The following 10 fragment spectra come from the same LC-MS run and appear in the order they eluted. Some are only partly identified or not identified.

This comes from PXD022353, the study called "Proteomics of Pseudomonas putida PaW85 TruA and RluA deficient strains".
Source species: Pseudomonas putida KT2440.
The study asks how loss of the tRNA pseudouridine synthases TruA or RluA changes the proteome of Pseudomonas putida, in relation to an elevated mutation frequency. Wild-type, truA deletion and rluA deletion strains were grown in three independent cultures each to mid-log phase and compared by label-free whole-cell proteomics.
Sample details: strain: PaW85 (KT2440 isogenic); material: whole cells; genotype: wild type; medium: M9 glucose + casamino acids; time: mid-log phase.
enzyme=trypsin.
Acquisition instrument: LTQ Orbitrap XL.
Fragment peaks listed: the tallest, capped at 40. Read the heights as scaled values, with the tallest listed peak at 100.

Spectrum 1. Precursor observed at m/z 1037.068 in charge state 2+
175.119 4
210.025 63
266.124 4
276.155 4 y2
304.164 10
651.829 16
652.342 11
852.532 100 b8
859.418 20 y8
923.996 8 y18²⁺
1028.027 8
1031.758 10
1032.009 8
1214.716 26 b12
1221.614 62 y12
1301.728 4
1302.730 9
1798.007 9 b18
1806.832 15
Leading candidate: LIAEVGLRPPPAPAASQEEK
Confidence in the match: 0.60

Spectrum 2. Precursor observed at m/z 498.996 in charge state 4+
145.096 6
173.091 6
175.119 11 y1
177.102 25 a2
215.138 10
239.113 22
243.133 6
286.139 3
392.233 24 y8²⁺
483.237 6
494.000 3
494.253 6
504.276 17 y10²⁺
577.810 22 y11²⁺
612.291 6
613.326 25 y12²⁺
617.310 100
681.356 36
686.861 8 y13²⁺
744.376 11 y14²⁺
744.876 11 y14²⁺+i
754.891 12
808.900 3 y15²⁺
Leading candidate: GFTAEDFAFSHPGGALGRR
Confidence in the match: 0.90
Bond coverage: 8 of 18; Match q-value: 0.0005; Species: Pseudomonas putida

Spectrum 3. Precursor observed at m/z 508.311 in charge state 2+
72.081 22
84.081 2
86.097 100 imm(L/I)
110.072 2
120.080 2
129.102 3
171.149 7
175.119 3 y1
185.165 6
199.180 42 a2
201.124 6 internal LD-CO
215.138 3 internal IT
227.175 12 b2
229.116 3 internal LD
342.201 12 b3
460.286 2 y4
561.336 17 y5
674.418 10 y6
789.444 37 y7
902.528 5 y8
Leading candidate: LLDITLTAR
Confidence in the match: 0.99
Bond coverage: 6 of 8; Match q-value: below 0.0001; Species: Pseudomonas putida

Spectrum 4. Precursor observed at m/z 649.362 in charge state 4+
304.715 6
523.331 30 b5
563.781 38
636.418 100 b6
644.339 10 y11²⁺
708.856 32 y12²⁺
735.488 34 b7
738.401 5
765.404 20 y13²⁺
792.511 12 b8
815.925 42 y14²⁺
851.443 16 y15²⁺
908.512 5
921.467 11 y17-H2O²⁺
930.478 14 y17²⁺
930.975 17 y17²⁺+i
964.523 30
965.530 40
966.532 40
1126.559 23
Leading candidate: LGRPVLVGTATIETSEHMSNLLKK
Confidence in the match: 0.90
Bond coverage: 9 of 23; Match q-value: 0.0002; Species: Pseudomonas putida

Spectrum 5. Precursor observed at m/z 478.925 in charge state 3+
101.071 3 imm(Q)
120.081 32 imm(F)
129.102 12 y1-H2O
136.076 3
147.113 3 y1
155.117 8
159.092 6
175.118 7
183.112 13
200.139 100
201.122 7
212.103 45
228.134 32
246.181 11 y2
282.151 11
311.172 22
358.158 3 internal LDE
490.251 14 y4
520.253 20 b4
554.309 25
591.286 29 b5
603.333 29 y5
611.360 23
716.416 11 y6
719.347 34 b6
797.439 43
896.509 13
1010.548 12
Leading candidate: TRDFAQILDEVK
Confidence in the match: 0.99
Bond coverage: 7 of 11; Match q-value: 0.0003; Species: Pseudomonas putida
Probably mixed in: NIVPNVWSLHVR [z=3] - y1 175.12, b2 228.13, y5 611.36, y6 797.44, y7 896.51, y8 1010.55

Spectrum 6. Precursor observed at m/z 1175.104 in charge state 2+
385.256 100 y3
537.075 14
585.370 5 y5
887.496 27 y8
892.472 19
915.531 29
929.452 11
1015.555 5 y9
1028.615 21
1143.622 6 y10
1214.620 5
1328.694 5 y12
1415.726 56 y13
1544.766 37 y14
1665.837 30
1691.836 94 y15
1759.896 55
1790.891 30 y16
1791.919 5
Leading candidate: TLSSGLVFESNAQQSNTSLPLR
Confidence in the match: 0.90
Bond coverage: 10 of 21; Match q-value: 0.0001; Species: Pseudomonas putida

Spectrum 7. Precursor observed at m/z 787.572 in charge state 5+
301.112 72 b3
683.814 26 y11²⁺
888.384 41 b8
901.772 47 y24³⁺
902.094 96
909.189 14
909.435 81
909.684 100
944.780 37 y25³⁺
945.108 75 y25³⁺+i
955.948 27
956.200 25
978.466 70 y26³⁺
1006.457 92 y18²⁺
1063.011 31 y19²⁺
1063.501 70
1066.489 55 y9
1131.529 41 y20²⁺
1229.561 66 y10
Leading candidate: NGEWDKGTLTEDNVLHISEGSTALHYGQQC[Carbamidomethyl]FEGLK
Confidence in the match: 0.90
Bond coverage: 11 of 34; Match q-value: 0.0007; Species: Pseudomonas putida

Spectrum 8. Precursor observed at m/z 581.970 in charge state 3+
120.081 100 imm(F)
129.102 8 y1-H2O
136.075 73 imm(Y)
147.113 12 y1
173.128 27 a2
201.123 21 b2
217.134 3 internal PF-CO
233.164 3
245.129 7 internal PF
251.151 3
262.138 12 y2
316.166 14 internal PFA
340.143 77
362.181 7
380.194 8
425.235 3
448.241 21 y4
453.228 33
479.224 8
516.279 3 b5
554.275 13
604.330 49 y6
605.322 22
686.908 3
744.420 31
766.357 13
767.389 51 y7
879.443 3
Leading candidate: ISPFALNSFYGVSVDK
Confidence in the match: 0.90
Bond coverage: 7 of 15; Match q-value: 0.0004; Species: Pseudomonas putida

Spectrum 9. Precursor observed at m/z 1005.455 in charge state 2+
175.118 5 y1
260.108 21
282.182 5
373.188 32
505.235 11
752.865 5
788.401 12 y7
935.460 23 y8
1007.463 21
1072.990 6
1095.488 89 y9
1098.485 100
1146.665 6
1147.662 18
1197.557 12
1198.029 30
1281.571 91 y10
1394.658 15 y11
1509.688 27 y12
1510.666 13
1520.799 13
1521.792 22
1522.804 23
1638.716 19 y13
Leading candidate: GGGSLEDLWC[Carbamidomethyl]FNEEAVAR
Confidence in the match: 0.90
Bond coverage: 8 of 17; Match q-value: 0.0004; Species: Pseudomonas putida

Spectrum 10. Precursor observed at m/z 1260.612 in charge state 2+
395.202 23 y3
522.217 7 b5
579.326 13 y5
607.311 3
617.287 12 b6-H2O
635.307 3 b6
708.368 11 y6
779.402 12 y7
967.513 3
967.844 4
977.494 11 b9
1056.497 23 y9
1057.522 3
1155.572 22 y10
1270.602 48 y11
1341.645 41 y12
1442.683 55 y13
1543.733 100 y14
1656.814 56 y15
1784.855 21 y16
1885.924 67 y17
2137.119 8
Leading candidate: AYTEGITQLTTADVNYAEALGYR
Confidence in the match: 0.99
Bond coverage: 14 of 22; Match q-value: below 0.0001; Species: Pseudomonas putida